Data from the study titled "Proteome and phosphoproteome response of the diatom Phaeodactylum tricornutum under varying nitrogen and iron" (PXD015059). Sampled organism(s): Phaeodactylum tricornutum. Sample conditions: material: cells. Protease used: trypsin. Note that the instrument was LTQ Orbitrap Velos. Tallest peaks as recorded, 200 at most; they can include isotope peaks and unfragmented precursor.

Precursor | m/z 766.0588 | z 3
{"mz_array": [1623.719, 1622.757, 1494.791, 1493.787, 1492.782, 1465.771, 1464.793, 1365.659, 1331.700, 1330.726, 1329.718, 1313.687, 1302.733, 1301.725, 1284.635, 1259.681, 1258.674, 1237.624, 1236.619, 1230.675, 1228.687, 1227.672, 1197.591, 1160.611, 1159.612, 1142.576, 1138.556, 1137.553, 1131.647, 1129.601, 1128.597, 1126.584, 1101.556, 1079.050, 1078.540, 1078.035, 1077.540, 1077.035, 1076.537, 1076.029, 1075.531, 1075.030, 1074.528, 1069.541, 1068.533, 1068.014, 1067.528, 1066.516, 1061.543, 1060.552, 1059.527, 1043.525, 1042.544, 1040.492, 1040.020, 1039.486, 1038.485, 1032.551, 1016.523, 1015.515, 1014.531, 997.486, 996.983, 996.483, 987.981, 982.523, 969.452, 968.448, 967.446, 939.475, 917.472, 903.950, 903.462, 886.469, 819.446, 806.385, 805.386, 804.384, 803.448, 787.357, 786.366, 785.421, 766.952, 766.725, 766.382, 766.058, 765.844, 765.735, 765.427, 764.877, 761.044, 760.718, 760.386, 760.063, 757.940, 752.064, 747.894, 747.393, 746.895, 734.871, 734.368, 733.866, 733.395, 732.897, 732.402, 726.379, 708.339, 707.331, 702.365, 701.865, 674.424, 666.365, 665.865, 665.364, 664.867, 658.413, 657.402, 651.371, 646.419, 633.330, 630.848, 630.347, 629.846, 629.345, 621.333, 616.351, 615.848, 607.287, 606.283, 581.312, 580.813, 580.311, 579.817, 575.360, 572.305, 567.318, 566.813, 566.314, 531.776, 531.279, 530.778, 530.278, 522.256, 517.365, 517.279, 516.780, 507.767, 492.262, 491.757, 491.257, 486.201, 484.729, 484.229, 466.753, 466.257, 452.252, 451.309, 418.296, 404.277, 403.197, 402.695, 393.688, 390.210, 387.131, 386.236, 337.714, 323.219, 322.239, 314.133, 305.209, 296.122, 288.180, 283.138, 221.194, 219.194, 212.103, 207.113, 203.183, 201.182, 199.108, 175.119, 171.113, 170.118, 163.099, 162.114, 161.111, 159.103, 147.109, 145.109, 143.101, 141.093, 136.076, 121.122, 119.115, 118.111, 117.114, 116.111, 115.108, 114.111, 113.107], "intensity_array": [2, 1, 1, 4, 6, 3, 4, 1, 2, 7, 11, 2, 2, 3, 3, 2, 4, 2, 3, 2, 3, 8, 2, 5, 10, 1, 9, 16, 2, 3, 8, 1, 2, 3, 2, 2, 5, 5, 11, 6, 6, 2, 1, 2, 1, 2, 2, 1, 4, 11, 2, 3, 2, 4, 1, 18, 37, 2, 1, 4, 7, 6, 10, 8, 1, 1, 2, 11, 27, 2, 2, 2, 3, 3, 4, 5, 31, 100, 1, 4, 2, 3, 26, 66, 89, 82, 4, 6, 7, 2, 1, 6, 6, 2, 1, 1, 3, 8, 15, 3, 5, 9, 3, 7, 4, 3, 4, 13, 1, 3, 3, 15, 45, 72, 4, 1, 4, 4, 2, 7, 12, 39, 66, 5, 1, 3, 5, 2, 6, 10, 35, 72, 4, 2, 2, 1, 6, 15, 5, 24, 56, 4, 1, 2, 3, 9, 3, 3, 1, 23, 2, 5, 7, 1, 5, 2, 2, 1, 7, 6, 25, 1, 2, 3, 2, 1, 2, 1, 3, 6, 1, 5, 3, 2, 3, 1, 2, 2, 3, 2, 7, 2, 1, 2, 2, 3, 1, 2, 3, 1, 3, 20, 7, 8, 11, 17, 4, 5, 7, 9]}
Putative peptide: [+304.2054]-NRVPC[+57.0215]EVVAYPTDTSGAR
Assignment confidence: 0.99
Alternative assignments: none in contention
PTMs: an iTRAQ 8-plex tag on the N-terminus and carbamidomethylation on C5 | Molecular formula: C90[13C]7H158N29[15N]O32S | Monoisotopic mass: 2295.1584 Da | Mass error: -1.7 ppm | Intensity explained: 68% | Cleavages seen: 13 of 17 | Protein's organism: Phaeodactylum tricornutum | Stretches of unproven order: N1-R2, P4-C5, S15-A17
Ions assigned: 113.107 reporter; 114.111 reporter; 115.108 reporter; 116.111 reporter; 117.114 reporter; 118.111 reporter; 119.115 reporter; 121.122 reporter; 136.076 Y immonium; 171.113 internal VA; 175.119 y1; 199.108 internal PT; 288.180 b2++; 296.122 internal PTD-H2O; 314.133 internal PTD; 337.714 b3++; 387.131 internal PC[+57.0215]E; 390.210 y4; 393.688 y8-H2O++; 402.695 y8++; 403.197 y8++ isotope; 466.257 b5++; 484.229 y9++; 484.729 y9++ isotope; 486.201 internal VPC[+57.0215]E; 491.257 y5; 492.262 y5 isotope; 530.778 b6++; 531.279 b6++ isotope; 531.776 b6++ 2nd isotope; 575.360 b2; 580.311 b7++; 580.813 b7++ isotope; 581.312 b7++ 2nd isotope; 606.283 y6; 607.287 y6 isotope; 621.333 b8-NH3++; 629.846 b8++; 630.347 b8++ isotope; 630.848 b8++ 2nd isotope; 657.402 b3-NH3; 665.364 b9++; 665.865 b9++ isotope; 666.365 b9++ 2nd isotope; 674.424 b3; 707.331 y7; 708.339 y7 isotope; 746.895 b10++; 747.393 b10++ isotope; 747.894 b10++ 2nd isotope; 760.063 p-H2O+++; 760.386 p-NH3+++; 760.718 p-NH3+++ isotope; 766.058 p+++; 786.366 y8-H2O; 787.357 y8-NH3; 804.384 y8; 805.386 y8 isotope; 806.385 y8 2nd isotope; 903.462 b13++; 967.446 y9; 968.448 y9 isotope; 969.452 y9 2nd isotope; 1032.551 a6; 1038.485 y10; 1039.486 y10 isotope; 1040.492 y10 2nd isotope; 1042.544 b6-H2O; 1043.525 b6-NH3; 1060.552 b6; 1137.553 y11; 1138.556 y11 isotope; 1159.612 b7; 1160.611 b7 isotope; 1236.619 y12; 1237.624 y12 isotope; 1258.674 b8; 1259.681 b8 isotope; 1301.725 a9; 1302.733 a9 isotope; 1329.718 b9; 1330.726 b9 isotope; 1365.659 y13; 1464.793 a10; 1492.782 b10; 1493.787 b10 isotope; 1494.791 b10 2nd isotope; 1622.757 y15